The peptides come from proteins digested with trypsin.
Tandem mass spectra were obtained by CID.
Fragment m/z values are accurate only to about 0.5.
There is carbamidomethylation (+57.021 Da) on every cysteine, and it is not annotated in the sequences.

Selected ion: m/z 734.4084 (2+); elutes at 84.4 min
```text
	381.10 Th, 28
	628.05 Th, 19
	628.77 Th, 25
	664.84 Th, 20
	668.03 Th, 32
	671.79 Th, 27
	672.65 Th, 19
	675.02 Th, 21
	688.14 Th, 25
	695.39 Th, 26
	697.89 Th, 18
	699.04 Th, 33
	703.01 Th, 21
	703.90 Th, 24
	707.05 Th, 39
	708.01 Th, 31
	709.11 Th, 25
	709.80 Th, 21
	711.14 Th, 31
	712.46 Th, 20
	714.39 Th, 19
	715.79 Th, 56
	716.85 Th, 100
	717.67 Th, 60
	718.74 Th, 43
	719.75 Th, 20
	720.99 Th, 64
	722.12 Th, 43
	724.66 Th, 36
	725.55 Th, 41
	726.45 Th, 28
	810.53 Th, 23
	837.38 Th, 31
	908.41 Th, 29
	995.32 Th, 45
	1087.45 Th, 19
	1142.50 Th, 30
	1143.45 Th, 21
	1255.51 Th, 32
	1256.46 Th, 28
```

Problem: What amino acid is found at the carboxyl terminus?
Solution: Lysine, written K.

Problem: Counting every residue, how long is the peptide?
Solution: The peptide is 13 residues long.

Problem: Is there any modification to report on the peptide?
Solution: The answer is no.

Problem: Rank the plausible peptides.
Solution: LVIFSAIDEVFSK (confidence 99%)

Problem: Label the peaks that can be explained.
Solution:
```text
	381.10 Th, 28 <y3>
	628.05 Th, 19 <none>
	628.77 Th, 25 <y11++>
	664.84 Th, 20 <none>
	668.03 Th, 32 <none>
	671.79 Th, 27 <none>
	672.65 Th, 19 <none>
	675.02 Th, 21 <none>
	688.14 Th, 25 <none>
	695.39 Th, 26 <none>
	697.89 Th, 18 <none>
	699.04 Th, 33 <none>
	703.01 Th, 21 <none>
	703.90 Th, 24 <none>
	707.05 Th, 39 <none>
	708.01 Th, 31 <none>
	709.11 Th, 25 <none>
	709.80 Th, 21 <none>
	711.14 Th, 31 <none>
	712.46 Th, 20 <none>
	714.39 Th, 19 <none>
	715.79 Th, 56 <none>
	716.85 Th, 100 <none>
	717.67 Th, 60 <none>
	718.74 Th, 43 <none>
	719.75 Th, 20 <none>
	720.99 Th, 64 <none>
	722.12 Th, 43 <none>
	724.66 Th, 36 <none>
	725.55 Th, 41 <precursor-H2O++>
	726.45 Th, 28 <none>
	810.53 Th, 23 <none>
	837.38 Th, 31 <y7>
	908.41 Th, 29 <y8>
	995.32 Th, 45 <y9>
	1087.45 Th, 19 <b10>
	1142.50 Th, 30 <y10>
	1143.45 Th, 21 <y10 isotope>
	1255.51 Th, 32 <y11>
	1256.46 Th, 28 <y11 isotope>
```

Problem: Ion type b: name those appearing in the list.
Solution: b10.

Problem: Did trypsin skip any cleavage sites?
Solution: No missed cleavages.

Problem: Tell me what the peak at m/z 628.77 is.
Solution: m/z 628.77 is y11++: the last 11 residues (IFSAIDEVFSK), charge 2+.